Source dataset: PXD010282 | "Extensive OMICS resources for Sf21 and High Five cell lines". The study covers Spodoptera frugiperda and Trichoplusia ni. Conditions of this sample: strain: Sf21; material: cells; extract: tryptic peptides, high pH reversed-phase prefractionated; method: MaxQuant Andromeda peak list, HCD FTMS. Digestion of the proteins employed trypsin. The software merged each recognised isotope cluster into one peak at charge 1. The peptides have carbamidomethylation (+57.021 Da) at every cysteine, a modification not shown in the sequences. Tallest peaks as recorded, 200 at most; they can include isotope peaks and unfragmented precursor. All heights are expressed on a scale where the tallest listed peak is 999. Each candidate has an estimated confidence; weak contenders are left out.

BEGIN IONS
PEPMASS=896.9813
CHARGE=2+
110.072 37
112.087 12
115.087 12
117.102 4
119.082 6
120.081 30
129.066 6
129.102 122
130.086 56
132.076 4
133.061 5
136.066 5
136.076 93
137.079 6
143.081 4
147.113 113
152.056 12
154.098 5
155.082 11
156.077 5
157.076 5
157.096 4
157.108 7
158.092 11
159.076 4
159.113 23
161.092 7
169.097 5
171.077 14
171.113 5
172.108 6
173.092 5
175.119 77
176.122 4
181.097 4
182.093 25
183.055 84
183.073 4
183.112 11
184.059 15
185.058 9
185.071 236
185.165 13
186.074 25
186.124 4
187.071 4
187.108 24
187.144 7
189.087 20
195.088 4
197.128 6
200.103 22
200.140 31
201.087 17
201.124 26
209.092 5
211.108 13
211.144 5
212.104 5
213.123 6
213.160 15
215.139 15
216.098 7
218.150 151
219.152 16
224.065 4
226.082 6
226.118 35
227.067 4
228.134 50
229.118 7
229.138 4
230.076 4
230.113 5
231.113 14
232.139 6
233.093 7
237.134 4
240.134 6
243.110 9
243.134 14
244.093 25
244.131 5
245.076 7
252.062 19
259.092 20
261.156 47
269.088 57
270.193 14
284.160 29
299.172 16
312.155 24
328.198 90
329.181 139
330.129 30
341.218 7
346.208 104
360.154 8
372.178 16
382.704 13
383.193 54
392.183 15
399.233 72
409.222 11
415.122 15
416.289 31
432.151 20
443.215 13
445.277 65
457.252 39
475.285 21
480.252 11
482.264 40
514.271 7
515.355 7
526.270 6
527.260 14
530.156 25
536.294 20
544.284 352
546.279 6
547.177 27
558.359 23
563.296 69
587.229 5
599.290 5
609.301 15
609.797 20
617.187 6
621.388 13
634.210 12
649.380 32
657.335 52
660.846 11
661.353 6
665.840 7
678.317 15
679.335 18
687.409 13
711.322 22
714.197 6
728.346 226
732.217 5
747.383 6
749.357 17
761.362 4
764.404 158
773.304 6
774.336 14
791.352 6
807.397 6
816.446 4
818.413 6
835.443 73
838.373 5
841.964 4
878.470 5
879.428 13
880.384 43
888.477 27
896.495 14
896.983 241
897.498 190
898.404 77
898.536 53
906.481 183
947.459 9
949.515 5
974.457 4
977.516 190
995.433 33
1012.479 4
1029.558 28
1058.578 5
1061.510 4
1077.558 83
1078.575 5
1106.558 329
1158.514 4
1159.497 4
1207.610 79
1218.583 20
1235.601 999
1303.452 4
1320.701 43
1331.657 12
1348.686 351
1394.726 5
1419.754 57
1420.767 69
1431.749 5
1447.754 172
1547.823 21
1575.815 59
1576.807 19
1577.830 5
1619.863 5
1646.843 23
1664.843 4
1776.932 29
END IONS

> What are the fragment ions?
110.072 [immonium H] | 112.087 [immonium R-NH3] | 115.087 [int. AA-CO] | 129.102 [y1-H2O] | 130.086 [y1-NH3] | 143.081 [int. AA] | 147.113 [y1] | 159.076 [int. DA-CO] | 172.108 [int. QA-CO] | 173.092 [int. AE-CO] | 185.165 [int. LV-CO] | 187.071 [int. DA] | 200.103 [int. QA] | 200.140 [y2-H2O] | 201.087 [int. AE] | 201.124 [y2-NH3] | 213.160 [int. LV] | 215.139 [int. LE-CO] | 218.150 [y2] | 219.152 [y2 M+1] | 228.134 [int. VQ] | 229.118 [int. ID] | 229.138 [int. VQ M+1] | 243.134 [int. LE] | 259.092 [int. EE] | 270.193 [b2] | 299.172 [int. VQA] | 328.198 [y3-H2O] | 329.181 [y3-NH3] | 330.129 [int. AEE] | 341.218 [int. LVQ] | 346.208 [y3] | 372.178 [int. EEL] | 399.233 [b3] | 443.215 [int. AEEL] | 445.277 [y4] | 480.252 [b9-H2O 2+] | 536.294 [b4] | 558.359 [y5] | 609.301 [b11-H2O 2+] | 609.797 [b11-NH3 2+] | 621.388 [a5] | 649.380 [b5] | 665.840 [b12-H2O 2+] | 687.409 [y6] | 747.383 [b6-NH3] | 764.404 [b6] | 816.446 [y7] | 818.413 [b7-NH3] | 835.443 [b7] | 896.983 [parent 2+] | 906.481 [b8] | 949.515 [a9] | 977.516 [b9] | 1029.558 [y10] | 1106.558 [b10] | 1207.610 [a11] | 1218.583 [b11-NH3] | 1235.601 [b11] | 1331.657 [b12-NH3] | 1348.686 [b12] | 1394.726 [y13] | 1419.754 [a13] | 1420.767 [a13 M+1] | 1447.754 [b13] | 1547.823 [a14] | 1575.815 [b14] | 1576.807 [b14 M+1] | 1646.843 [b15]

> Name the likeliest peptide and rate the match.
RLEHIDAAAEELVQAK
Est. probability: 0.99
Other candidates: none

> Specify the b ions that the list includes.
b2, b3, b4, b5, b6, b7, b8, b9, b10, b11, b12, b13, b14 and b15.